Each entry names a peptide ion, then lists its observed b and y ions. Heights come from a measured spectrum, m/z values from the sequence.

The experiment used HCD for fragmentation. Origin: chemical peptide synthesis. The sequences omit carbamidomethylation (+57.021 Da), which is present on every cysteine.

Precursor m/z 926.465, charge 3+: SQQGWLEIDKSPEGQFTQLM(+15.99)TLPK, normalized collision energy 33
244.166 ... 999 (y(2))
216.098 ... 779 (b(2))
344.156 ... 318 (b(3))
947.523 ... 264 (y(8))
1505.767 ... 235 (y(13))
1094.591 ... 205 (y(9))
401.178 ... 175 (b(4))
605.333 ... 163 (y(5))
718.417 ... 158 (y(6))
147.113 ... 149 (y(1))
753.387 ... 135 (y(13)^2)
1279.672 ... 127 (y(11))
458.297 ... 126 (y(4))
587.257 ... 123 (b(5))
846.475 ... 120 (y(7))
1592.799 ... 111 (y(14))
918.464 ... 104 (y(16)^2)
357.250 ... 101 (y(3))
1096.069 ... 97 (y(19)^2)
1272.622 ... 88 (b(11))
1039.527 ... 87 (y(18)^2)
860.951 ... 80 (y(15)^2)
1217.620 ... 67 (y(21)^2)
700.341 ... 59 (b(6))
796.903 ... 53 (y(14)^2)
1408.714 ... 48 (y(12))
942.468 ... 47 (b(8))
975.006 ... 42 (y(17)^2)
1222.650 ... 40 (y(10))
1281.649 ... 37 (y(22)^2)
1189.109 ... 29 (y(20)^2)

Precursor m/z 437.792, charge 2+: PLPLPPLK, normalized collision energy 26
664.439 ... 999 (y(6))
211.144 ... 473 (b(2))
454.302 ... 470 (y(4))
332.723 ... 322 (y(6)^2)
777.523 ... 49 (y(7))
147.113 ... 37 (y(1))
308.197 ... 37 (b(3))
518.334 ... 35 (b(5))
567.386 ... 22 (y(5))
389.265 ... 20 (y(7)^2)
421.281 ... 11 (b(4))

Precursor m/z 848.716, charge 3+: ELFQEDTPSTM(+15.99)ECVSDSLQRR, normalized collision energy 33
243.134 ... 999 (b(2))
841.385 ... 779 (y(14)^2)
659.395 ... 638 (y(5))
891.909 ... 391 (y(15)^2)
949.423 ... 332 (y(16)^2)
175.119 ... 313 (y(1))
1013.944 ... 309 (y(17)^2)
330.201 ... 174 (y(5)^2)
560.780 ... 141 (y(9)^2)
390.202 ... 132 (b(3))
1047.463 ... 113 (b(9))
1077.973 ... 107 (y(18)^2)
625.301 ... 86 (y(10)^2)
792.859 ... 79 (y(13)^2)
647.304 ... 44 (b(5))
749.343 ... 41 (y(12)^2)
518.261 ... 38 (b(4))
960.431 ... 36 (b(8))
698.819 ... 34 (y(11)^2)
1249.595 ... 30 (y(10))

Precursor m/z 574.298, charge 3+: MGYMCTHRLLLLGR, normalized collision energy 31
795.424 ... 999 (y(13)^2)
685.381 ... 492 (y(11)^2)
619.861 ... 389 (y(10)^2)
766.913 ... 344 (y(12)^2)
352.133 ... 125 (b(3))
539.846 ... 74 (y(9)^2)
175.119 ... 73 (y(1))
489.322 ... 64 (y(8)^2)
189.069 ... 56 (b(2))
458.309 ... 47 (y(4))
684.477 ... 41 (y(6))
420.793 ... 35 (y(7)^2)
571.393 ... 20 (y(5))
345.224 ... 15 (y(3))
232.140 ... 15 (y(2))
519.209 ... 14 (b(8)^2)

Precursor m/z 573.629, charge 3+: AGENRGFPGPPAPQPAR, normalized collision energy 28
736.410 ... 999 (y(7))
886.417 ... 859 (b(9))
417.235 ... 838 (y(8)^2)
568.320 ... 497 (y(5))
732.342 ... 385 (b(7))
492.238 ... 221 (b(10)^2)
443.712 ... 180 (b(9)^2)
494.272 ... 162 (y(10)^2)
284.664 ... 148 (y(5)^2)
833.463 ... 109 (y(8))
540.765 ... 105 (b(11)^2)
639.357 ... 92 (y(6))
890.484 ... 92 (y(9))
343.209 ... 80 (y(3))
576.283 ... 79 (b(12)^2)
1151.559 ... 56 (b(12))
368.709 ... 55 (y(7)^2)
415.201 ... 47 (b(8)^2)
366.675 ... 33 (b(7)^2)
824.421 ... 33 (y(16)^2)
987.537 ... 28 (y(10))
731.389 ... 26 (y(14)^2)
795.910 ... 25 (y(15)^2)
175.119 ... 21 (y(1))
528.253 ... 18 (b(5))
471.267 ... 16 (y(4))
585.274 ... 13 (b(6))
829.395 ... 12 (b(8))
445.746 ... 12 (y(9)^2)
983.469 ... 11 (b(10))
129.066 ... 9 (b(2))
172.108 ... 8 (y(3)^2)
688.839 ... 3 (b(14)^2)
674.368 ... 3 (y(13)^2)
258.108 ... 3 (b(3))
246.156 ... 2 (y(2))

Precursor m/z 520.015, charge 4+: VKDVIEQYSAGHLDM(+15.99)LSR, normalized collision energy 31
551.769 ... 999 (y(10)^2)
633.301 ... 673 (y(11)^2)
508.253 ... 369 (y(9)^2)
472.735 ... 262 (y(8)^2)
444.224 ... 177 (y(7)^2)
442.266 ... 170 (b(4))
750.381 ... 163 (y(6))
555.350 ... 153 (b(5))
637.297 ... 149 (y(5))
684.393 ... 147 (b(6))
343.198 ... 140 (b(3))
812.451 ... 127 (b(7))
697.330 ... 99 (y(12)^2)
175.119 ... 90 (y(1))
522.270 ... 77 (y(4))
228.171 ... 70 (b(2))
659.995 ... 67 (y(17)^3)
262.151 ... 61 (y(2))
342.700 ... 59 (b(6)^2)
761.851 ... 54 (y(13)^2)
944.462 ... 48 (y(8))
567.295 ... 37 (b(10)^2)
422.536 ... 34 (y(11)^3)
617.297 ... 24 (y(16)^3)
375.235 ... 24 (y(3))
406.729 ... 21 (b(7)^2)
368.182 ... 18 (y(10)^3)

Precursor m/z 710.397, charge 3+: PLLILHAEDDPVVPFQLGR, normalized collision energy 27
717.404 ... 999 (y(6))
607.824 ... 483 (b(11)^2)
359.206 ... 478 (y(6)^2)
559.298 ... 224 (b(10)^2)
657.359 ... 167 (b(12)^2)
816.473 ... 163 (y(7))
1117.589 ... 134 (b(10))
408.740 ... 127 (y(7)^2)
1313.710 ... 104 (b(12))
211.144 ... 67 (b(2))
620.352 ... 60 (y(5))
1412.778 ... 55 (b(13))
473.283 ... 46 (y(4))
506.801 ... 39 (y(9)^2)
324.228 ... 37 (b(3))
1012.594 ... 37 (y(9))
960.023 ... 30 (y(17)^2)
915.541 ... 23 (y(8))
345.224 ... 20 (y(3))
706.893 ... 20 (b(13)^2)
687.455 ... 19 (b(6))
437.312 ... 18 (b(4))
1214.642 ... 18 (b(11))
1002.562 ... 16 (b(9))
501.785 ... 15 (b(9)^2)
232.140 ... 14 (y(2))
758.492 ... 12 (b(7))
550.396 ... 12 (b(5))
444.271 ... 11 (b(8)^2)
790.397 ... 9 (y(14)^2)
903.481 ... 9 (y(16)^2)
175.119 ... 9 (y(1))
887.535 ... 9 (b(8))
1016.565 ... 7 (y(18)^2)
344.231 ... 6 (b(6)^2)
846.939 ... 5 (y(15)^2)
379.750 ... 4 (b(7)^2)
310.679 ... 4 (y(5)^2)
1127.621 ... 4 (y(10))
564.314 ... 4 (y(10)^2)
1242.648 ... 3 (y(11))
1371.690 ... 2 (y(12))
755.419 ... 2 (b(14)^2)
1442.727 ... 1 (y(13))
458.274 ... 1 (y(8)^2)

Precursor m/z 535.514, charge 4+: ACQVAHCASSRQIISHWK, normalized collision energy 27
636.660 ... 999 (y(16)^3)
690.004 ... 535 (y(17)^3)
593.974 ... 378 (y(15)^3)
232.075 ... 323 (b(2))
560.951 ... 174 (y(14)^3)
736.875 ... 172 (y(12)^2)
537.272 ... 106 (y(13)^3)
656.860 ... 97 (y(11)^2)
840.923 ... 96 (y(14)^2)
621.341 ... 75 (y(10)^2)
147.113 ... 74 (y(1))
805.404 ... 72 (y(13)^2)
890.457 ... 67 (y(15)^2)
360.134 ... 64 (b(3))
333.192 ... 62 (y(2))
557.283 ... 30 (y(4))
735.340 ... 16 (b(13)^2)
835.398 ... 16 (b(15)^2)
459.202 ... 14 (b(4))
678.798 ... 13 (b(12)^2)
334.153 ... 10 (b(6)^2)
491.586 ... 10 (y(12)^3)
414.168 ... 9 (b(7)^2)

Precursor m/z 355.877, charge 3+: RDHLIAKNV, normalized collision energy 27
409.194 ... 999 (b(3))
522.278 ... 294 (b(4))
431.261 ... 240 (y(4))
205.101 ... 194 (b(3)^2)
272.135 ... 170 (b(2))
706.399 ... 151 (b(6))
544.345 ... 139 (y(5))
261.643 ... 138 (b(4)^2)
635.362 ... 131 (b(5))
474.772 ... 124 (b(8)^2)
360.224 ... 102 (y(3))
417.751 ... 97 (b(7)^2)
232.129 ... 80 (y(2))
318.185 ... 66 (b(5)^2)
353.703 ... 65 (b(6)^2)
118.086 ... 51 (y(1))
657.429 ... 16 (y(6))
272.676 ... 14 (y(5)^2)
834.494 ... 13 (b(7))
329.218 ... 3 (y(6)^2)